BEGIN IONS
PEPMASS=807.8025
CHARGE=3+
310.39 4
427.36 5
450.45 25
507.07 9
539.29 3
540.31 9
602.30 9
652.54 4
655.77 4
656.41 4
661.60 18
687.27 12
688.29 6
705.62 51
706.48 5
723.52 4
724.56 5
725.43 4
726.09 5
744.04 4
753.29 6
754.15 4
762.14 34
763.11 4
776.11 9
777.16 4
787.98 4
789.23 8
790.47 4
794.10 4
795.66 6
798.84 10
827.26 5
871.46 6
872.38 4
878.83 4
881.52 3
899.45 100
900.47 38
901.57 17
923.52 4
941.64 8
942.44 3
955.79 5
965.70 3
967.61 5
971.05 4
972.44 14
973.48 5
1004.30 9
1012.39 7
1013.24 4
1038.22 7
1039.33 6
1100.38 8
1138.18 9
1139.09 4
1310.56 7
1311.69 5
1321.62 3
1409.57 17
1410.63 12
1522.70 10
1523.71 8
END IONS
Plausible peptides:
1. [-17.0265]-QSEVIFLATKPLVIPTVLQDVK | 99%
Formula: C114H189N25O32
Precursor mass error: -3.0 ppm
Intensity explained: 72%
Bonds covered: 10 of 21
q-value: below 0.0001
Species: Bemisia tabaci
Fragment annotation:
y8(2+): 450.45
y9(2+): 507.07
b5: 540.31
y5: 602.30
b12(2+): 655.77
y12(2+): 661.60
b6: 687.27
b6 isotope: 688.29
b13(2+): 705.62
b14(2+): 762.14
y14(2+): 776.11
b8: 871.46
b8 isotope: 872.38
y8-H2O: 881.52
y8: 899.45
y8 isotope: 900.47
y17(2+): 941.64
b9: 972.44
b9 isotope: 973.48
y9: 1012.39
y9 isotope: 1013.24
b10: 1100.38
b21(2+): 1138.18
b12: 1310.56
b12 isotope: 1311.69
y12: 1321.62
b13: 1409.57
b13 isotope: 1410.63
b14: 1522.70
b14 isotope: 1523.71

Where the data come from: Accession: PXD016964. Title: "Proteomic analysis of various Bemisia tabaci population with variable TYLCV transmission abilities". Derived from Bemisia tabaci. Sample details: material: whole adult insects; medium: cotton seedlings. Protein cleavage by trypsin. Tandem mass spectra were obtained on LTQ Orbitrap Velos. MS2 resolution: low (0.5 m/z tolerance).